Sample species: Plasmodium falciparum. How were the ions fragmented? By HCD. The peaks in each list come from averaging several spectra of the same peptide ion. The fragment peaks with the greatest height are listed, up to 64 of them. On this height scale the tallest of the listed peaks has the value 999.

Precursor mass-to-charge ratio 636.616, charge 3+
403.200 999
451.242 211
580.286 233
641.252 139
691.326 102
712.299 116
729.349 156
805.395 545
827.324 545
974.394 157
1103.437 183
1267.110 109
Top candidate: [iTRAQ4plex]-SS[Phospho]IEADFEPQEC[Carbamidomethyl]K[iTRAQ4plex] - weak; or [iTRAQ4plex]-S[Phospho]SIEADFEPQEC[Carbamidomethyl]K[iTRAQ4plex] - weak
Fragment assignments under the best match: 403.200 is y(5)++; 451.242 is y(2); 580.286 is y(3); 712.299 is b(5); 729.349 is b(6)-H3PO4; 805.395 is y(5); 827.324 is b(6); 974.394 is b(7); 1103.437 is b(8)